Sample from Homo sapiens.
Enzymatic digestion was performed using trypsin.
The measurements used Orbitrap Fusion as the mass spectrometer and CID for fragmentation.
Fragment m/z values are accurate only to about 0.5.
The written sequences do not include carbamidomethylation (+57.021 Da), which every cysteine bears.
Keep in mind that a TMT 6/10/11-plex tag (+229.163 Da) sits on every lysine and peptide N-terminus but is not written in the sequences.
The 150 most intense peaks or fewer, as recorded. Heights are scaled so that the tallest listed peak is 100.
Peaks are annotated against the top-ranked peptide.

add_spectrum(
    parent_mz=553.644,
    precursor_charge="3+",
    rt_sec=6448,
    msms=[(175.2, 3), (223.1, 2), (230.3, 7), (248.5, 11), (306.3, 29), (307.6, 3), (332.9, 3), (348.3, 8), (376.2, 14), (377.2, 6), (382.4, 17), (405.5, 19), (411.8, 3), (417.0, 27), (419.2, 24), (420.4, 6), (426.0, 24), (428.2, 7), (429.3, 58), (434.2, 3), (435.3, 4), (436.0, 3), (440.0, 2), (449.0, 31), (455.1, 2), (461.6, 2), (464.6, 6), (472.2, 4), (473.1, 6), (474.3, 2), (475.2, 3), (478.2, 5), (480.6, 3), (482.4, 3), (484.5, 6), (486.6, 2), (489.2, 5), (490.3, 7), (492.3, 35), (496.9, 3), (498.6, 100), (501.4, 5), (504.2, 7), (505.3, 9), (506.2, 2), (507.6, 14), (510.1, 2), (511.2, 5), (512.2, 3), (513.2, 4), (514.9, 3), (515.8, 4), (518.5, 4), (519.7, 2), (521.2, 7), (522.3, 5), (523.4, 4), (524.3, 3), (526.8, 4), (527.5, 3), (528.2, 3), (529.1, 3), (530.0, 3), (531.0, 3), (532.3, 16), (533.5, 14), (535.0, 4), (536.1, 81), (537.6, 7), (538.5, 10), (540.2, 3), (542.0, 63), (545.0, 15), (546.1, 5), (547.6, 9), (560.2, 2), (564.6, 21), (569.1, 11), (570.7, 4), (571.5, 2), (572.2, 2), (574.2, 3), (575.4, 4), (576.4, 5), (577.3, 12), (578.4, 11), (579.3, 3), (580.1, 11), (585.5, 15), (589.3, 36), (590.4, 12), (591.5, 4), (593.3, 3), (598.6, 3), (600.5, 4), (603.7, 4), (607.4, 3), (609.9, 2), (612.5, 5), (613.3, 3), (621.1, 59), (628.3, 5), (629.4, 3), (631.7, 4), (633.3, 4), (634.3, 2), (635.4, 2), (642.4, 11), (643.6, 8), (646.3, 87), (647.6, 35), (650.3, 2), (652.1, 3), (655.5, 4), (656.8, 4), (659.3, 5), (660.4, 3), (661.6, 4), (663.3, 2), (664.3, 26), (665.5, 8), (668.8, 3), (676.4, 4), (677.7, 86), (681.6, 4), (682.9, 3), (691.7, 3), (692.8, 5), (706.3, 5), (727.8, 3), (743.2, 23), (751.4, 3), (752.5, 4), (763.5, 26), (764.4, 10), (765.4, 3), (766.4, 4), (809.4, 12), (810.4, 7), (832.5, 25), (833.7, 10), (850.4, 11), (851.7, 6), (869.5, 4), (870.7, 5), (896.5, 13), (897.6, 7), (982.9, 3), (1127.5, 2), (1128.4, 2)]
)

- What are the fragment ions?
  175.2,y1 +R
306.3,y2 +M
419.2,y3 +L
532.3,y4 +L
589.3,y5 +G
646.3,y6 +G
809.4,y7 +Y
405.5,y7++
896.5,y8 +S
449.0,y8++
498.6,y9++ +V
580.1,y10++ +Y
501.4,b3 +LSA
664.3,b4 +Y
763.5,b5 +V
850.4,b6 +S
426.0,b6++
507.6,b7++ +Y
536.1,b8++ +G
1127.5,b9 +G
564.6,b9++
621.1,b10++ +L
677.7,b11++ +L
743.2,b12++ +M
832.5,b6-H2O
547.6,precursor-H2O+++
420.4,y3 isotope
590.4,y5 isotope
665.5,b4 isotope
764.4,b5 isotope
810.4,y7 isotope
833.7,b6-H2O isotope
897.6,y8 isotope

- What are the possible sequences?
  LSAYVSYGGLLMR, 0.99

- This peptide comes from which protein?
  DNA-directed RNA polymerases I, II, and III subunit RPABC3 (POLR2H, P52434), residues 112 to 124.